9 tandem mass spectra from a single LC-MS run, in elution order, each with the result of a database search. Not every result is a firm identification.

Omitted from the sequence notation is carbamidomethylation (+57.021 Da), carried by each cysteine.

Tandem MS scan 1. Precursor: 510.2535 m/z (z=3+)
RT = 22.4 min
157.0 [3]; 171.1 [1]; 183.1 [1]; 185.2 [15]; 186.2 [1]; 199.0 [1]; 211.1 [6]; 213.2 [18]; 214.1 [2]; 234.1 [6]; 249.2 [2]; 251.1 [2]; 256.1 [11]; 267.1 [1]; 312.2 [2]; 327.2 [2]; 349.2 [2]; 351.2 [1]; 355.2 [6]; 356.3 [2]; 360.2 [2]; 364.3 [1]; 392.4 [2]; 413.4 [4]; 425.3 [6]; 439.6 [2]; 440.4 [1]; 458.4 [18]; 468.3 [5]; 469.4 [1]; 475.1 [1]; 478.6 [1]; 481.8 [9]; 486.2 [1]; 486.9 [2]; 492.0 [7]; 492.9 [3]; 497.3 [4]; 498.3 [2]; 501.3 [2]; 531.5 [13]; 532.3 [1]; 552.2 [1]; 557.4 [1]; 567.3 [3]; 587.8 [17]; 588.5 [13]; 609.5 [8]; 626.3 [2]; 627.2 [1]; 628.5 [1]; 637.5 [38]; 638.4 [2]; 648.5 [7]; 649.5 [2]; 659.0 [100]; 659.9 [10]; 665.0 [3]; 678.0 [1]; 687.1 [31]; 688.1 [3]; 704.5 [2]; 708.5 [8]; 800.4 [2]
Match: IVVNM[+15.9949]GVGDAAHDSK
Match probability: 99%
Molecular formula: C63H105N19O23S | Theoretical neutral mass: 1527.7351 Da
Interpreted peaks: y2 = 234.1 | y3 = 349.2 | y12++ = 609.5 | y13++ = 659.0 | y14++ = 708.5 | b2 = 213.2 | b3 = 312.2 | b13++ = 648.5 | y4-H2O = 468.3 | a2 = 185.2 | y4-H2O isotope = 469.4

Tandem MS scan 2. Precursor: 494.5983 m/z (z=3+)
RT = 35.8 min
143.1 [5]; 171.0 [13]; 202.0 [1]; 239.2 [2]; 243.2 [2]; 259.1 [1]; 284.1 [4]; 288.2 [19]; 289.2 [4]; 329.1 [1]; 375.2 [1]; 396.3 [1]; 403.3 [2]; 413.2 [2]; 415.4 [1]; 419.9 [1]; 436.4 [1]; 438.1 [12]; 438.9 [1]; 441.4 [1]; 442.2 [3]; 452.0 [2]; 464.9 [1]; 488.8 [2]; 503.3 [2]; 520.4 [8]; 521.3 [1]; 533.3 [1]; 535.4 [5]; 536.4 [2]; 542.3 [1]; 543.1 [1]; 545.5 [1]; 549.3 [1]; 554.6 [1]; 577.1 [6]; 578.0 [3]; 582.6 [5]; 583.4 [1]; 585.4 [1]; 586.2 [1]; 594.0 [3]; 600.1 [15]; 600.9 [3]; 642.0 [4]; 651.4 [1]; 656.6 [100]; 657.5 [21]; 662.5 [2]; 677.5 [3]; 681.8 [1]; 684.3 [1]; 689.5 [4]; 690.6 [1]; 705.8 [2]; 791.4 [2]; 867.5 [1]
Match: AVLECAGVHDVLAK
Match probability: 90%
Molecular formula: C64H108N18O20S | Theoretical neutral mass: 1480.7708 Da
Interpreted peaks: y10++ = 535.4 | y11++ = 600.1 | y12++ = 656.6 | y12+++ = 438.1 | b2 = 171.0 | b3 = 284.1 | a2 = 143.1 | p-H2O+++ = 488.8

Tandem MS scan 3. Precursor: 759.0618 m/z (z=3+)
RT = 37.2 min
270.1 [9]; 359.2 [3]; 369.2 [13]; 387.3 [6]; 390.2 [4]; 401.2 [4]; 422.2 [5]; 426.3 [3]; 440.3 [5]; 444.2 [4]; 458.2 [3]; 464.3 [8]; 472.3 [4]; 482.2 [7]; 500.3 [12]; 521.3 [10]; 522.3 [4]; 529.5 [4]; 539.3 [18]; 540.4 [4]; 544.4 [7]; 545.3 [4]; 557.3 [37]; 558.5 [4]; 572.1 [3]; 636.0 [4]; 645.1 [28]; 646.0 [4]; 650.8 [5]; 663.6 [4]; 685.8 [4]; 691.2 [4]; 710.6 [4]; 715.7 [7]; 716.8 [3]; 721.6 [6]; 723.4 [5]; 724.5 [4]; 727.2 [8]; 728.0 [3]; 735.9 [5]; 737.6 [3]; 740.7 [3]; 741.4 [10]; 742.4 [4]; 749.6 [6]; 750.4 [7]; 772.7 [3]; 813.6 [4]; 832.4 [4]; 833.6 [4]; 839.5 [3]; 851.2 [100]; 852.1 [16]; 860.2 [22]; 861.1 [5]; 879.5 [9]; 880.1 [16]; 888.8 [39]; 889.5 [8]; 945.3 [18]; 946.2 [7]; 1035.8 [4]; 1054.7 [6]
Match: VSTVIGWPM[+15.9949]PHLQGSASVHGAK
Match probability: 85%
Runners-up: VSTVIGW[+15.9949]PMPHLQGSASVHGAK, 5%
These differ only in where the modification sits.
Molecular formula: C101H159N29O29S | Theoretical neutral mass: 2274.1579 Da
Interpreted peaks for the leading candidate: y9 = 813.6 | y13++ = 645.1 | y16++ = 860.2 | y17++ = 888.8 | y18++ = 945.3 | b4 = 387.3 | b5 = 500.3 | b6 = 557.3 | b16++ = 839.5 | y16-H2O++ = 851.2 | y17-H2O++ = 879.5 | b3-H2O = 270.1 | b4-H2O = 369.2 | b6-H2O = 539.3 | b6-H2O isotope = 540.4

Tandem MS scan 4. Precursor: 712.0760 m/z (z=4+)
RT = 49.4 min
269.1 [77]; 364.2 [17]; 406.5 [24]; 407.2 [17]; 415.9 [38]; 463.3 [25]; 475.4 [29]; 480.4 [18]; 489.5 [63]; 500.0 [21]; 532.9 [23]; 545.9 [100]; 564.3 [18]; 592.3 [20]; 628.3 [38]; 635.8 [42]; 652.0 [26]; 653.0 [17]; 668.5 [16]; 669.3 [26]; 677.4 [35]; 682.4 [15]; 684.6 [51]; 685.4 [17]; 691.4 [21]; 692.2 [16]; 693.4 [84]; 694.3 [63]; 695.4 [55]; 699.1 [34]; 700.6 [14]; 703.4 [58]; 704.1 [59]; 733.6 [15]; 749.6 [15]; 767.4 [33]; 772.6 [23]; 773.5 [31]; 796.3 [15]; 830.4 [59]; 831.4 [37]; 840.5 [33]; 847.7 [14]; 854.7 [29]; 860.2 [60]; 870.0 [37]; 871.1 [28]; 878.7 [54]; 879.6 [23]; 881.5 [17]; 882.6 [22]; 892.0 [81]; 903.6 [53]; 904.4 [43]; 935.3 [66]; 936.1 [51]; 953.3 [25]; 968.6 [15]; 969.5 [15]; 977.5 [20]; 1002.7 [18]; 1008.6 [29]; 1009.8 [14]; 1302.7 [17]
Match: HMTIWGNHSSTQYPDLFHTEVCGK
Match probability: 99%
Molecular formula: C125H181N35O38S2 | Theoretical neutral mass: 2844.2748 Da
Interpreted peaks: y3 = 364.2 | y4 = 463.3 | y5 = 592.3 | y6 = 693.4 | y7 = 830.4 | y7++ = 415.9 | y9++ = 545.9 | y11 = 1302.7 | y11++ = 652.0 | y12++ = 733.6 | y14++ = 847.7 | y23+++ = 903.6 | b2 = 269.1 | b5 = 669.3 | b7 = 840.5 | b9++ = 532.9 | b13++ = 772.6 | b15++ = 878.7 | b17++ = 1008.6 | b22+++ = 881.5 | y15-H2O++ = 882.6 | y16++ or b16++ = 935.3 | y8 or b8 = 977.5 | y7 isotope = 831.4

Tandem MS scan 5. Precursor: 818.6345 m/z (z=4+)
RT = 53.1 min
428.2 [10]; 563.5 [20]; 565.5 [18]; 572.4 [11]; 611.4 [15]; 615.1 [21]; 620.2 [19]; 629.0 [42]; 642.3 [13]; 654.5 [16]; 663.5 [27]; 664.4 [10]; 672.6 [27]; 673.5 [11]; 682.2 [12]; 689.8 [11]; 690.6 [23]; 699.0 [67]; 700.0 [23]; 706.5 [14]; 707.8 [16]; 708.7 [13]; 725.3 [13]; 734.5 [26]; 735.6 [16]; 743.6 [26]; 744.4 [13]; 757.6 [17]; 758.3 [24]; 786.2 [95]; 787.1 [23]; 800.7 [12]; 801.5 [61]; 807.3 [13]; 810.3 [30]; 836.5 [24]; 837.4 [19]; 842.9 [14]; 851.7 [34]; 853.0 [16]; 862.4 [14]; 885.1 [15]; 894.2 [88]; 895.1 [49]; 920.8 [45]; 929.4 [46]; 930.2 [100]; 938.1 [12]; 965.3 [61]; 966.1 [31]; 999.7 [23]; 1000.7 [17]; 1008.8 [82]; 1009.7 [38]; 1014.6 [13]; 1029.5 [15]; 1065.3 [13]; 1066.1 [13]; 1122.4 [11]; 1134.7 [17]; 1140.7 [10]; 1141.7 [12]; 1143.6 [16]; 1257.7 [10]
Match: SMTTGDHVSINLSAADTGDGLVGFQGDGAHGQR
Match probability: 90%
Molecular formula: C134H211N43O51S | Theoretical neutral mass: 3270.4960 Da
Interpreted peaks: y15++ = 757.6 | y17++ = 836.5 | y18++ = 894.2 | y19++ = 929.4 | y20++ = 965.3 | y21++ = 1008.8 | y22++ = 1065.3 | y23++ = 1122.4 | b10 = 1029.5 | b11 = 1143.6 | b11++ = 572.4 | b12++ = 629.0 | b13++ = 672.6 | b15++ = 743.6 | b17++ = 851.7 | b26-H2O++ = 1257.7 | y16++ or y24+++ = 786.2

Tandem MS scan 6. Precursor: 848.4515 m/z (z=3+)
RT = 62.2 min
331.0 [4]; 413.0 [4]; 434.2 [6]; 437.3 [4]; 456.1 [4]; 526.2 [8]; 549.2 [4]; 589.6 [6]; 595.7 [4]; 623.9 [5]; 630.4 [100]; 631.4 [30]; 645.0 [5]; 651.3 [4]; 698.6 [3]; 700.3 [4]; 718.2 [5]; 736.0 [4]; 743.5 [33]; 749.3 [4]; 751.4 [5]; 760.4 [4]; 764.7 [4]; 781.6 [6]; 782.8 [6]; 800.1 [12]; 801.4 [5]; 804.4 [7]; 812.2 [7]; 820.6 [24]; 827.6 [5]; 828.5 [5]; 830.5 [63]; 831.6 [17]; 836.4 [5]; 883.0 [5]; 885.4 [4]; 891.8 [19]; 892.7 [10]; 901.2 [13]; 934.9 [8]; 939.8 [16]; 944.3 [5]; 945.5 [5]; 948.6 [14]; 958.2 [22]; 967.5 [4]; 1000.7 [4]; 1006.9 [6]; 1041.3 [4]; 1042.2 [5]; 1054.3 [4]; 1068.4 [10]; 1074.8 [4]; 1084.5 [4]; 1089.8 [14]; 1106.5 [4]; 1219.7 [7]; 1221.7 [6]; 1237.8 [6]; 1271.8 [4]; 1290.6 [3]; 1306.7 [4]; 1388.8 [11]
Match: SLAAHLTPDTVISYETTLPVGTTR
Match probability: 90%
Molecular formula: C112H183N29O38 | Theoretical neutral mass: 2542.3279 Da
Interpreted peaks: y4 = 434.2 | y6 = 630.4 | y7 = 743.5 | y11 = 1237.8 | b11 = 1106.5 | b13 = 1306.7 | b15++ = 800.1 | b17++ = 901.2 | y8-NH3 = 827.6 | b18-H2O++ = 948.6 | y6 isotope = 631.4

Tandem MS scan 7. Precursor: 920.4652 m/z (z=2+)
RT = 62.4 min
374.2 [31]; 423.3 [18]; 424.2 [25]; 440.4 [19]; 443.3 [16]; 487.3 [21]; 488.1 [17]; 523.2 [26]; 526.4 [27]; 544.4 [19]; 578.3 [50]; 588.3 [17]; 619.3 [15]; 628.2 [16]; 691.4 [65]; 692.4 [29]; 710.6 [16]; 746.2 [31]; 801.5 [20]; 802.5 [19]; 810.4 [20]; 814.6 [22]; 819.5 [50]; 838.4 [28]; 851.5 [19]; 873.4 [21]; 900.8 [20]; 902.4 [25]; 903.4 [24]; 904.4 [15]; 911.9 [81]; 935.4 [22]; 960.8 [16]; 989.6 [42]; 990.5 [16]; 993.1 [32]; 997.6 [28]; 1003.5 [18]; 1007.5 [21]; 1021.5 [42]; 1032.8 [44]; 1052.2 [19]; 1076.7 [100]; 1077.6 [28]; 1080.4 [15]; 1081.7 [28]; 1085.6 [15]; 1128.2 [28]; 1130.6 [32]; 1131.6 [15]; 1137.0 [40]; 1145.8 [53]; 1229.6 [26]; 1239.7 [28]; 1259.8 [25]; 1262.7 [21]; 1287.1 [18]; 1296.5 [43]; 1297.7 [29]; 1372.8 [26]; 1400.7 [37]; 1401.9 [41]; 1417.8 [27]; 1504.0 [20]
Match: TPETDGYSAVQLGFGAVK
Match probability: 90%
Molecular formula: C82H126N20O28 | Theoretical neutral mass: 1838.9050 Da
Interpreted peaks: y4 = 374.2 | y6 = 578.3 | y7 = 691.4 | y8 = 819.5 | y10 = 989.6 | y11 = 1076.7 | y12 = 1239.7 | y13 = 1296.5 | b5 = 544.4 | b10 = 1021.5 | b12 = 1262.7 | y8-H2O = 801.5 | b7-H2O = 746.2 | b10-H2O = 1003.5 | p-H2O++ = 911.9 | y7 isotope = 692.4 | y10 isotope = 990.5 | y11 isotope = 1077.6 | y13 isotope = 1297.7

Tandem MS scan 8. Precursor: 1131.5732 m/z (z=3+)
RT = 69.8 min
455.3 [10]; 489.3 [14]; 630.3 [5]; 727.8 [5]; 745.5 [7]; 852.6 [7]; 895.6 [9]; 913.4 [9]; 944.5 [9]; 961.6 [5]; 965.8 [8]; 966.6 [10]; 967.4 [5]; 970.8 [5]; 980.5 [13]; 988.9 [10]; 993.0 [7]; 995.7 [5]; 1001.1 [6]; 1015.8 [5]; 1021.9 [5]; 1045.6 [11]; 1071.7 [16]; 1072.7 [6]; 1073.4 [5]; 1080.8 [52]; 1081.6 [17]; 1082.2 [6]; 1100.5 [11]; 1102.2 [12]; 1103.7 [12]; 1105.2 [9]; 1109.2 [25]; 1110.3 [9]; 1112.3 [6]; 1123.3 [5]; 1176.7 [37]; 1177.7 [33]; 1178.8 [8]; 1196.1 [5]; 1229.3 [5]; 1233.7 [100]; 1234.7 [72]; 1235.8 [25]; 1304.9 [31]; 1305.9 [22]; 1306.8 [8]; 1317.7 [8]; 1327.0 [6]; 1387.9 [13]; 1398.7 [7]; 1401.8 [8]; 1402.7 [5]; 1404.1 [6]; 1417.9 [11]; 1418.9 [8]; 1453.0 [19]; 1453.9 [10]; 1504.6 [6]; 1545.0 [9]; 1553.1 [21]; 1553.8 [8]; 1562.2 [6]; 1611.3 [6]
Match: SVAMTEAQLKAEAEGAESTAIAGPINYTVTVGGR
Match probability: 90%
Molecular formula: C144H238N40O52S | Theoretical neutral mass: 3391.6929 Da
Interpreted peaks: y5 = 489.3 | y8 = 852.6 | y9 = 966.6 | y11 = 1176.7 | y12 = 1233.7 | y13 = 1304.9 | y14 = 1417.9 | y28++ = 1387.9 | b12++ = 630.3 | b20++ = 988.9 | b22++ = 1080.8 | b23++ = 1109.2 | b29++ = 1453.0 | b31++ = 1553.1 | b22-H2O++ = 1071.7 | y11 isotope = 1177.7 | y12 isotope = 1234.7 | y13 isotope = 1305.9 | y14 isotope = 1418.9

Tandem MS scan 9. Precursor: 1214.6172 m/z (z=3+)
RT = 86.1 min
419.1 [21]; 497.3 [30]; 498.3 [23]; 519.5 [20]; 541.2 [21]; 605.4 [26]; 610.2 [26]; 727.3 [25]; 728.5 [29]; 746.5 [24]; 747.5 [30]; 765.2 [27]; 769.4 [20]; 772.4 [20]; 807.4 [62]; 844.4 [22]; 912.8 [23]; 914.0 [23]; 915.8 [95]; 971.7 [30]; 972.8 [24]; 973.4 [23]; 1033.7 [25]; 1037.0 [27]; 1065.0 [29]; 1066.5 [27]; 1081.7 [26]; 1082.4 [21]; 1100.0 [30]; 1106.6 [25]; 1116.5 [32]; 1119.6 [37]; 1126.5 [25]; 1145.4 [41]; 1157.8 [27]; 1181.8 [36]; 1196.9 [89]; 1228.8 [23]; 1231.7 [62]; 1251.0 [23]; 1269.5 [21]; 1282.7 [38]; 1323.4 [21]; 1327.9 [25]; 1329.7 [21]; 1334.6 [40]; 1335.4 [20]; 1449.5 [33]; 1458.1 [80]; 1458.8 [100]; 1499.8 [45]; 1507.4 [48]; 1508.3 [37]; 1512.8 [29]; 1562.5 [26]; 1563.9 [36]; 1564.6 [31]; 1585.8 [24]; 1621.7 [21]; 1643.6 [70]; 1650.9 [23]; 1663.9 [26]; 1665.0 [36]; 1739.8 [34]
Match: NGAISAIVPMVSHVDHTEHDGM[+15.9949]VIITEQGIADLR
Match probability: 80%
Runners-up: NGAISAIVPM[+15.9949]VSHVDHTEHDGMVIITEQGIADLR, 5%
These differ only in where the modification sits.
Interpreted peaks for the leading candidate: y7 = 772.4 | y11 = 1228.8 | y12 = 1327.9 | y26++ = 1458.8 | y30++ = 1643.6 | b15++ = 746.5 | b28++ = 1499.8 | b6-NH3 = 497.3 | b7-NH3 = 610.2 | y32+++ or b22++ = 1157.8

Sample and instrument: Biological source: Cutibacterium granulosum DSM 20700. Enzymatic digestion was performed using trypsin. Mass spectrometer: Orbitrap Fusion Lumos. Fragmentation method: CID. Low-resolution MS/MS; allow 0.5 m/z on fragment masses.